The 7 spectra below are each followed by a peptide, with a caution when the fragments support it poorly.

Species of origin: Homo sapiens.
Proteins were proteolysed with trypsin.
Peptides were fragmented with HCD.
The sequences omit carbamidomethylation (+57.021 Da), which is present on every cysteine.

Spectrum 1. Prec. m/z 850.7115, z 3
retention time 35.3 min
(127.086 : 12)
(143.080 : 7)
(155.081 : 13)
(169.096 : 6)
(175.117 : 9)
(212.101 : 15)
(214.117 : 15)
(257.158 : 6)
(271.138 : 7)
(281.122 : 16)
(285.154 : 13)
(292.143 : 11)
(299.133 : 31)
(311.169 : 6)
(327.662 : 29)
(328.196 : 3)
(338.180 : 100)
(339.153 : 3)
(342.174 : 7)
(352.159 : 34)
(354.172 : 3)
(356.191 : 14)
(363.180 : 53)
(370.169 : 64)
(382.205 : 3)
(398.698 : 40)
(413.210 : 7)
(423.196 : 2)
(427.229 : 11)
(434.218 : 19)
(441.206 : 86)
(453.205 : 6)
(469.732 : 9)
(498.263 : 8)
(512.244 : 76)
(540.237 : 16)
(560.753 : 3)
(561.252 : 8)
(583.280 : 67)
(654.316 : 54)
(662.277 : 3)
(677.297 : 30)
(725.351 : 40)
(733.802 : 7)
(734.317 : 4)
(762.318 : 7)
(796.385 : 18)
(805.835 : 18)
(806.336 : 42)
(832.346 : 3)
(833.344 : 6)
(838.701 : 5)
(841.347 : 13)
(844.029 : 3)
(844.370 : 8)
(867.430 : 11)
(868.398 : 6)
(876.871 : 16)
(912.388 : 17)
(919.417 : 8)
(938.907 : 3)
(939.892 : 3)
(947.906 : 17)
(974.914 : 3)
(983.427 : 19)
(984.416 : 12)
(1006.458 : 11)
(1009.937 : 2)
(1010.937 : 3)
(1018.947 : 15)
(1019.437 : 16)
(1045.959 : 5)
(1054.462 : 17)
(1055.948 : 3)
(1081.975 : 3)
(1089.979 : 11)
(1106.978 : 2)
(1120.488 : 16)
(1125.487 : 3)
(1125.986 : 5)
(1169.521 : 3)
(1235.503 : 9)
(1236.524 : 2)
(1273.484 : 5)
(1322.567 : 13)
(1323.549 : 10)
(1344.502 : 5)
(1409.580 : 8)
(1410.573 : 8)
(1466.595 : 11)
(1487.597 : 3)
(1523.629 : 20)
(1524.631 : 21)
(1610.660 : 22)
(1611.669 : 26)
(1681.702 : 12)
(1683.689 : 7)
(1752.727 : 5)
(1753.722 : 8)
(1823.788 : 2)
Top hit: [Acetyl]-GGGSAAAAAAAAASGGSSDNSIEHSDYR
Conf.: good, 90%
Elemental formula: C101H156N34O44
Precursor mass error: +4.4 ppm
Intensity explained: 41%
Protein's organism: Homo sapiens
Stretches of unproven order: G1-S4
Labelled peaks: 175.117 = y1, 214.117 = internal AAA, 285.154 = internal AAAA, 338.180 = y2, 339.153 = y5^2+, 453.205 = y3, 540.237 = y4, 560.753 = y9^2+, 677.297 = y5, 733.802 = y13^2+, 762.318 = y14^2+, 805.835 = y15^2+, 806.336 = y6, 832.346 = y16-H2O^2+, 841.347 = y16^2+, 876.871 = y17^2+, 912.388 = y18^2+, 919.417 = y7, 938.907 = y19-H2O^2+, 947.906 = y19^2+, 974.914 = y20-NH3^2+, 983.427 = y20^2+, 1006.458 = y8, 1009.937 = y21-H2O^2+, 1018.947 = y21^2+, 1045.959 = y22-NH3^2+, 1054.462 = y22^2+, 1089.979 = y23^2+, 1106.978 = b26^2+, 1120.488 = y9, 1125.487 = y24^2+, 1125.986 = y24^2+ iso1, 1235.503 = y10, 1322.567 = y11, 1409.580 = y12, 1410.573 = y12 iso1, 1466.595 = y13, 1523.629 = y14, 1524.631 = y14 iso1, 1610.660 = y15, 1611.669 = y15 iso1, 1681.702 = y16, 1752.727 = y17, 1753.722 = y17 iso1, 1823.788 = y18

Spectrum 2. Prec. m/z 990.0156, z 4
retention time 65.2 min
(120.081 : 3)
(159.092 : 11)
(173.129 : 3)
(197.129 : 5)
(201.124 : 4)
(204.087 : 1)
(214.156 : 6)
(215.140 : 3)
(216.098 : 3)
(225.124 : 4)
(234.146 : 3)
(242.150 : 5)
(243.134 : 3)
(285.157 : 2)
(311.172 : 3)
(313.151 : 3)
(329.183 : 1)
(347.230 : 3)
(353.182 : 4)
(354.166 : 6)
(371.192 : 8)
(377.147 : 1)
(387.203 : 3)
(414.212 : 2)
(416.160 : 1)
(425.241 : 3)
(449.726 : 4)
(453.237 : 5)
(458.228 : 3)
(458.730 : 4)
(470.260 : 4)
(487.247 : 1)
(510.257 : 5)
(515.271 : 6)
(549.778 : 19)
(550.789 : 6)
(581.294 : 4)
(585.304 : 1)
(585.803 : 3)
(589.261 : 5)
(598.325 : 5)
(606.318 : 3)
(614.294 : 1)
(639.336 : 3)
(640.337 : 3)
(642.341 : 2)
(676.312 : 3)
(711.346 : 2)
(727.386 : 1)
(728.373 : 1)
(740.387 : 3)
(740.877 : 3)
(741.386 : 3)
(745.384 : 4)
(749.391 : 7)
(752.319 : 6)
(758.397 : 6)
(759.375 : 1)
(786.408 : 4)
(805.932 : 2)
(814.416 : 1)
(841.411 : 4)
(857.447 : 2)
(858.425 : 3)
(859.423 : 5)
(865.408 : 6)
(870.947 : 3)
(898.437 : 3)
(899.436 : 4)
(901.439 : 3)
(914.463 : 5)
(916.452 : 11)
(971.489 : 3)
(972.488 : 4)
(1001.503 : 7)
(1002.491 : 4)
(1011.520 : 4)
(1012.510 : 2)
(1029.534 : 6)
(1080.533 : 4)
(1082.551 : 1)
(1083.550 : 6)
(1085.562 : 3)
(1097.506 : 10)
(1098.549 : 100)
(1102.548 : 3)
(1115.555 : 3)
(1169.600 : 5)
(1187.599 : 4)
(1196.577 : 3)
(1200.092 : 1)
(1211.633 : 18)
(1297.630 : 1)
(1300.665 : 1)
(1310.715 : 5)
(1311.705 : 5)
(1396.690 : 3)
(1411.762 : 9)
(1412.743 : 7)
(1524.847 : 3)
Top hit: QIEVGAFNGLASLNTLELFDNWLTVIPSGAFEYLSK
Conf.: firm, 99%
Elemental formula: C184H278N42O55
Precursor mass error: +2.2 ppm
Intensity explained: 72%
Protein's organism: Homo sapiens
Stretches of unproven order: Q1-I2, G5-A6, A11-S12, N14-W22, E32-Y33, S35-K36
Labelled peaks: 120.081 = immonium F, 159.092 = immonium W, 173.129 = internal SL-CO, 197.129 = internal TL-H2O, 201.124 = internal SL, 214.156 = a2, 215.140 = internal TL, 216.098 = internal NT, 225.124 = b2-NH3, 234.146 = y2, 242.150 = b2, 243.134 = internal IE, 285.157 = internal NGL, 311.172 = y5-H2O^2+, 313.151 = internal PSGA, 329.183 = internal LNT, 347.230 = y3, 353.182 = b3-H2O, 354.166 = b3-NH3, 371.192 = b3, 377.147 = internal FDN, 414.212 = internal NWL, 416.160 = internal DNW, 453.237 = b4-NH3, 458.228 = internal NTLE, 470.260 = b4, 510.257 = b5-NH3, 549.778 = y10^2+, 581.294 = b6-NH3, 589.261 = internal PSGAFE, 598.325 = b6, 606.318 = y11^2+, 639.336 = y5, 727.386 = b7-H2O, 728.373 = b7-NH3, 745.384 = b7, 786.408 = y6, 841.411 = b8-H2O, 857.447 = y7, 859.423 = b8, 898.437 = b9-H2O, 899.436 = b9-NH3, 914.463 = y8, 916.452 = b9, 1001.503 = y9, 1011.520 = b10-H2O, 1012.510 = b10-NH3, 1029.534 = b10, 1080.533 = y10-H2O, 1082.551 = b11-H2O, 1083.550 = b11-NH3, 1098.549 = y10, 1169.600 = b12-H2O, 1187.599 = b12, 1211.633 = y11, 1300.665 = b13, 1310.715 = y12, 1411.762 = y13, 1524.847 = y14

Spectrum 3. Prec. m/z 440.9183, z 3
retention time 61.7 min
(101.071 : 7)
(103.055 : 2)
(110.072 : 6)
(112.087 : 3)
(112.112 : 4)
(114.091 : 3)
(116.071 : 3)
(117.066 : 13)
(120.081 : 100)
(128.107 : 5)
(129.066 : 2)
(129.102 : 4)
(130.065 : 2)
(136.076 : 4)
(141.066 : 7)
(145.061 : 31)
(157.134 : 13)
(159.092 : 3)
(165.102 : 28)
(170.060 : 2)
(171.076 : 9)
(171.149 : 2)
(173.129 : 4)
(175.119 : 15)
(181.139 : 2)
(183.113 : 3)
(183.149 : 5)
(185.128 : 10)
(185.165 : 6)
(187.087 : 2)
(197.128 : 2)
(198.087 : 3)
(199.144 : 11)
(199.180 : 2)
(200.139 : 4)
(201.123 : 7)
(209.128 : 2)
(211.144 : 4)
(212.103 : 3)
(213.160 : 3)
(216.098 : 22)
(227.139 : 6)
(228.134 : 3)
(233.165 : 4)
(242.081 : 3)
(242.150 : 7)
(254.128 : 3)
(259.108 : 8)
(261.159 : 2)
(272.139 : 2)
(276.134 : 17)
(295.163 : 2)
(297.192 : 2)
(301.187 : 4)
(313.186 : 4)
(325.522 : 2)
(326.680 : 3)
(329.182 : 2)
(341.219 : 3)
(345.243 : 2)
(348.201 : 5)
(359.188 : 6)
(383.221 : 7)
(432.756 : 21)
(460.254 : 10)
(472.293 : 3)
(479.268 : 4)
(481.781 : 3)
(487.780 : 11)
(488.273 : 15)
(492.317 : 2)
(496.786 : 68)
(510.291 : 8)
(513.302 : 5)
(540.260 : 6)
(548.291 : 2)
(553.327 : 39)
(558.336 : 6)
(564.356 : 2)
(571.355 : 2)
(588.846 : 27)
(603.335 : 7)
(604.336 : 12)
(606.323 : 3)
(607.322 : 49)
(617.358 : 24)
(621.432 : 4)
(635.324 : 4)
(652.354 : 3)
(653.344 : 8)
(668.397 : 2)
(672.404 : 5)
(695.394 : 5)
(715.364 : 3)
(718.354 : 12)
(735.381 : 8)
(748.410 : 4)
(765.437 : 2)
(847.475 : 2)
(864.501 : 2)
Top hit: SGAIQVLSSFRR
Conf.: firm, 99%
Elemental formula: C57H97N19O17
Precursor mass error: +1.6 ppm
Intensity explained: 59%
Protein's organism: Homo sapiens
Stretches of unproven order: S8-R11
Labelled peaks: 101.071 = immonium Q, 112.087 = immonium R-NH3, 117.066 = a2, 120.081 = immonium F, 129.066 = internal GA, 145.061 = b2, 157.134 = internal AI-CO, 173.129 = internal LS-CO, 175.119 = y1, 183.113 = internal LS-H2O, 185.128 = internal AI, 185.165 = internal VL-CO, 198.087 = b3-H2O, 200.139 = internal QV-CO, 201.123 = internal LS, 213.160 = internal VL, 216.098 = b3, 228.134 = internal QV, 242.150 = internal IQ, 301.187 = a4, 313.186 = internal AIQ, 326.680 = y5^2+, 329.182 = b4, 341.219 = internal IQV, 383.221 = y6^2+, 432.756 = y7^2+, 487.780 = y8-H2O^2+, 488.273 = y8-NH3^2+, 496.786 = y8^2+, 548.291 = y4-NH3, 553.327 = y9^2+, 588.846 = y10^2+, 617.358 = y11^2+, 635.324 = y5-NH3, 652.354 = y5, 748.410 = y6-NH3, 765.437 = y6, 847.475 = y7-NH3, 864.501 = y7

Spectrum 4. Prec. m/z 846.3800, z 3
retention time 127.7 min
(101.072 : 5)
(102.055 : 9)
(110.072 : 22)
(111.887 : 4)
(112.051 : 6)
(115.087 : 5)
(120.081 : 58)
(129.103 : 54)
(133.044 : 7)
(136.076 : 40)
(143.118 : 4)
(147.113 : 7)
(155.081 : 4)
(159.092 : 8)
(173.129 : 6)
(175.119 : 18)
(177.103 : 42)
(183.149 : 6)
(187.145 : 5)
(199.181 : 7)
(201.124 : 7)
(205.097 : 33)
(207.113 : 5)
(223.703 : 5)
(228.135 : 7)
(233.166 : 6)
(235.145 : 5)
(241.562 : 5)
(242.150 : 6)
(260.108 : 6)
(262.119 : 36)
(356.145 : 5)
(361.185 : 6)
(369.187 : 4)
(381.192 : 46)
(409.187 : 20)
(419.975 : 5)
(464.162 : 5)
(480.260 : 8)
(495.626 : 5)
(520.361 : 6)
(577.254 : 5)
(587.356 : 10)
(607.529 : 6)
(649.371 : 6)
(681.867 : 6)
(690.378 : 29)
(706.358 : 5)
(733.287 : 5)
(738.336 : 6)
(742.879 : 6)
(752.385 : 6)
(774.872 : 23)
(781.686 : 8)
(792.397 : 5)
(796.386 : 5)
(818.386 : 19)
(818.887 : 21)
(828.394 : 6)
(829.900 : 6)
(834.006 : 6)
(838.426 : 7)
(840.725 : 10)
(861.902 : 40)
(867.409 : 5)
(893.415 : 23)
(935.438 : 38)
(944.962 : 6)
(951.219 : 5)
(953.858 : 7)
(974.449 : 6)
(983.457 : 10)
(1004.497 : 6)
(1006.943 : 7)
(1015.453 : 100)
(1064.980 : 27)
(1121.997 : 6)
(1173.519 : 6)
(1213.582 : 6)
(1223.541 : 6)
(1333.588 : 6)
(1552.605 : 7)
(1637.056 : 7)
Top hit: GFGFVCFSSPEEATKAVTEM[Oxidation]NGR
Conf.: good, 90%
Elemental formula: C109H165N29O37S2
Precursor mass error: -7.1 ppm
Intensity explained: 56%
Stretches of unproven order: G1-F2, P10-K15, A16-G22
Labelled peaks: 102.055 = immonium E, 120.081 = immonium F, 133.044 = immonium C(cam), 173.129 = internal VT-CO, 175.119 = y1, 177.103 = a2, 201.124 = internal VT, 205.097 = b2, 260.108 = internal VC, 262.119 = b3, 356.145 = internal PEE, 381.192 = a4, 409.187 = b4, 774.872 = y14^2+, 818.386 = y15^2+, 818.887 = y15^2+ iso1, 829.900 = y16-CH4SO^2+, 861.902 = y16^2+, 893.415 = y8, 935.438 = y17^2+, 983.457 = y18-CH4SO^2+, 1006.943 = y18-NH3^2+, 1015.453 = y18^2+, 1064.980 = y19^2+

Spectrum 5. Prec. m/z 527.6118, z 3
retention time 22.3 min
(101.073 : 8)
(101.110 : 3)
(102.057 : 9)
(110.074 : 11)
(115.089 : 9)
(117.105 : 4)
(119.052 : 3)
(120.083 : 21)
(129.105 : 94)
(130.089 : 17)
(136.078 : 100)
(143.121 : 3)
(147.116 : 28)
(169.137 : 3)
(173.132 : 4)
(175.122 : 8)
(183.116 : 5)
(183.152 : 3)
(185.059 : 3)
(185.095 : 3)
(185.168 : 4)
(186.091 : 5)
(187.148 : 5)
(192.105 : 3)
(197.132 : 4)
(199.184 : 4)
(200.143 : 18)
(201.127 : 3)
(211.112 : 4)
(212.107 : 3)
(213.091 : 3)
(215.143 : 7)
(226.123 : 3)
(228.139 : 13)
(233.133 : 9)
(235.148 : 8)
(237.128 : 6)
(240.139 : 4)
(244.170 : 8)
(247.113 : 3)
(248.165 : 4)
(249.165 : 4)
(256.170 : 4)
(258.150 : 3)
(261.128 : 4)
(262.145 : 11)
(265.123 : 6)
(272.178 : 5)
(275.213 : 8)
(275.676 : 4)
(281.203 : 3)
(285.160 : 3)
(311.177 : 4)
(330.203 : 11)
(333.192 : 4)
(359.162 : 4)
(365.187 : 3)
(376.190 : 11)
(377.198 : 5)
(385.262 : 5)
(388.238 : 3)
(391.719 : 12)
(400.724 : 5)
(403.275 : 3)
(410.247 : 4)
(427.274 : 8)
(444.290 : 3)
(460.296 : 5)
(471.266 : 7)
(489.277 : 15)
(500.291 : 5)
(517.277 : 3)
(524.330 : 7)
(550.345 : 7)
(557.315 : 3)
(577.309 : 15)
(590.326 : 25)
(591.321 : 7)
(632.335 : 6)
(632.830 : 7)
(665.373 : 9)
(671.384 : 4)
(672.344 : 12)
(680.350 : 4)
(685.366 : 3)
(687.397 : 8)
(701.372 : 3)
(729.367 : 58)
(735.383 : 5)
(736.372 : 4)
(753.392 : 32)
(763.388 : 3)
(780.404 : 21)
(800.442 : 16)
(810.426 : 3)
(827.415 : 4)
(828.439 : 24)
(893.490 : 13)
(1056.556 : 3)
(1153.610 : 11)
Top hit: AKVQPYLDDFQKK selected as M+1
Conf.: good, 90%
Elemental formula: C73H114N18O21
Intensity explained: 46%
Protein's organism: Homo sapiens
Stretches of unproven order: A1-K2, V3-Q4
Labelled peaks: 101.073 = immonium Q, 101.110 = immonium K, 120.083 = immonium F, 129.105 = y1-H2O, 130.089 = y1-NH3, 136.078 = immonium Y, 147.116 = y1, 183.116 = b2-NH3, 200.143 = b2, 275.213 = y2, 275.676 = y4^2+, 281.203 = b3-H2O, 333.192 = y5^2+, 385.262 = y3-H2O, 403.275 = y3, 410.247 = b4-NH3, 427.274 = b4, 524.330 = b5, 550.345 = y4, 577.309 = y9^2+, 632.335 = y10-H2O^2+, 632.830 = y10-NH3^2+, 665.373 = y5, 687.397 = b6, 780.404 = y6, 893.490 = y7, 1056.556 = y8, 1153.610 = y9

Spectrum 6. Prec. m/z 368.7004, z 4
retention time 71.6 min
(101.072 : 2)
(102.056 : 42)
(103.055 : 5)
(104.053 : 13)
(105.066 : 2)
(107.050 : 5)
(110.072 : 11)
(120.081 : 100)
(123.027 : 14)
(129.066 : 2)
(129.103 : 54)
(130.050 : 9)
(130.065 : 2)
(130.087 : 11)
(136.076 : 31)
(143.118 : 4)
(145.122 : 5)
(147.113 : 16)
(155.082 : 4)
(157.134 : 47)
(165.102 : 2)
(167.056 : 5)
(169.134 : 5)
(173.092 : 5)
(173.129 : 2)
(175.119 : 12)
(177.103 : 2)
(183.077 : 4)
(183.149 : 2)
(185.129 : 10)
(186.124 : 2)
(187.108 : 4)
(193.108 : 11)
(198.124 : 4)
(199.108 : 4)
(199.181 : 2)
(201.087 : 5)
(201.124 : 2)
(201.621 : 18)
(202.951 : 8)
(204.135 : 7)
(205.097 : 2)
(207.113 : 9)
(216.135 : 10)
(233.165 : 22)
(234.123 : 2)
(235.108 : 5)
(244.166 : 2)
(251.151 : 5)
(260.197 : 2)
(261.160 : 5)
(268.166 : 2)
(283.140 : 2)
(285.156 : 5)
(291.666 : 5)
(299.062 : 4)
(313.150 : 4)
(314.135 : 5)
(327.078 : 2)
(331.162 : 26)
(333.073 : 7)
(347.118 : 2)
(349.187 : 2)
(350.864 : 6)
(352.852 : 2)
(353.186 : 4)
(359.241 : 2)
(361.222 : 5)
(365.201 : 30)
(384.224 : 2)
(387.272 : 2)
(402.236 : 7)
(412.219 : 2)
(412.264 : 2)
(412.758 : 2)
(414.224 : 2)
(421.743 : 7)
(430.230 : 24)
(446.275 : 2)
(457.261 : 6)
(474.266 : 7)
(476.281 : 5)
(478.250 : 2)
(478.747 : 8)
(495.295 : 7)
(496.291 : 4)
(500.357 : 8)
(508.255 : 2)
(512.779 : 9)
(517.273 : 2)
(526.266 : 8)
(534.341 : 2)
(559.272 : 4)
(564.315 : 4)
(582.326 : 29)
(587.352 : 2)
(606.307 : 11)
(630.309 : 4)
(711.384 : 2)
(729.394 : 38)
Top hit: KSDVEAIFSKYGK
Conf.: firm, 99%
Elemental formula: C67H106N16O21
Precursor mass error: +0.4 ppm
Intensity explained: 70%
Stretches of unproven order: K1-S2, K10-Y11
Labelled peaks: 102.056 = immonium E, 120.081 = immonium F, 129.103 = y1-H2O, 130.087 = y1-NH3, 136.076 = immonium Y, 147.113 = y1, 157.134 = internal AI-CO, 173.092 = internal EA-CO, 183.077 = internal EA-H2O, 185.129 = internal AI, 186.124 = y2-H2O, 187.108 = y2-NH3, 198.124 = b2-H2O, 199.108 = b2-NH3, 201.087 = internal EA, 204.135 = y2, 207.113 = internal FS-CO, 216.135 = b2, 233.165 = internal IF-CO, 235.108 = internal FS, 261.160 = internal IF, 291.666 = y5^2+, 313.150 = b3-H2O, 314.135 = b3-NH3, 331.162 = b3, 349.187 = y3-H2O, 365.201 = y6^2+, 402.236 = a4, 412.219 = b4-H2O, 421.743 = y7^2+, 430.230 = b4, 457.261 = y8^2+, 495.295 = y4, 512.779 = y9-H2O^2+, 526.266 = internal FSKY, 559.272 = b5, 564.315 = y5-H2O, 582.326 = y5, 630.309 = b6, 711.384 = y6-H2O, 729.394 = y6

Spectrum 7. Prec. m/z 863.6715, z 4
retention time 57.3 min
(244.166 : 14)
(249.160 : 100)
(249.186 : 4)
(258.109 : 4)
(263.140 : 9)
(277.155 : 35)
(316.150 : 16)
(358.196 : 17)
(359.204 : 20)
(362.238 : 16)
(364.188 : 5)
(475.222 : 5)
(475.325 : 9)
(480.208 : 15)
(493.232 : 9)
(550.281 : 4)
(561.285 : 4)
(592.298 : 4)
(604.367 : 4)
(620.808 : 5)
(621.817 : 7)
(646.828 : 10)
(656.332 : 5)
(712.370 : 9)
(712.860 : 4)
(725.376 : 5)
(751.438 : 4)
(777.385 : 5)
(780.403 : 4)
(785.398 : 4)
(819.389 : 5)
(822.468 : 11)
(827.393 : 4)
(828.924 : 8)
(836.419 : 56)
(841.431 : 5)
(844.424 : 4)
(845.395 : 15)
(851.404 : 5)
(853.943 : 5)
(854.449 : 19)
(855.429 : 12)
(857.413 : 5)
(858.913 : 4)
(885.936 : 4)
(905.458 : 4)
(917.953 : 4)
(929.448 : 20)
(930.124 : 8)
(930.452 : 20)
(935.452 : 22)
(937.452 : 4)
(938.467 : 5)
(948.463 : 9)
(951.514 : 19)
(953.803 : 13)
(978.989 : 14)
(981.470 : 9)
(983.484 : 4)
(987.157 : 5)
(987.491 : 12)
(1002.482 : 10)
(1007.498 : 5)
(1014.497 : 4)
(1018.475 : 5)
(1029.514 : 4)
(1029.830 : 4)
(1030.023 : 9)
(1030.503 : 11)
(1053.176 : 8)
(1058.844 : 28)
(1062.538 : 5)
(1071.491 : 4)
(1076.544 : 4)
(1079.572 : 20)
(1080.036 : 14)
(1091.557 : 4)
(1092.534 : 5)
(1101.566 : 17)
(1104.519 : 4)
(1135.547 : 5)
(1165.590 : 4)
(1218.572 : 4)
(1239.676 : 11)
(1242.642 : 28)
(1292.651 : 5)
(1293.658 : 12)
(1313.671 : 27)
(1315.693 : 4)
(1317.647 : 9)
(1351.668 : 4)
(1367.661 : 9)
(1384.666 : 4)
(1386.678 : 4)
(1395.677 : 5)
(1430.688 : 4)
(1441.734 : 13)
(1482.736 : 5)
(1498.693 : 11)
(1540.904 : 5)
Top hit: YLSEVASGDNKQTTVSNSQQAYQEAFEISKK selected as M+1
Conf.: fair, 80%
Also possible: YLSEVASGDN[Deamidated]KQTTVSNSQQAYQEAFEISKK - speculative, 5%
Protein's organism: Homo sapiens
Labelled peaks, taking the likeliest candidate: 249.160 = a2, 258.109 = internal QE, 277.155 = b2, 316.150 = internal SEV, 362.238 = y3, 364.188 = b3, 475.222 = b4-H2O, 475.325 = y4, 493.232 = b4, 592.298 = b5, 604.367 = y5, 621.817 = y10^2+, 712.370 = y12-H2O^2+, 712.860 = y12-NH3^2+, 751.438 = y6, 785.398 = y13^2+, 822.468 = y7, 828.924 = y14^2+, 858.913 = prec-H2O^4+, 885.936 = y15^2+, 929.448 = y16^2+, 930.124 = y25^3+, 930.452 = y25^3+ iso1, 951.514 = y8, 953.803 = y26^3+, 978.989 = y17^2+, 1029.514 = y18^2+, 1029.830 = y28^3+, 1030.023 = y18^2+ iso1, 1058.844 = y29^3+, 1062.538 = y9-NH3, 1079.572 = y9, 1080.036 = y19^2+, 1135.547 = y20-NH3^2+, 1242.642 = y10, 1313.671 = y11, 1441.734 = y12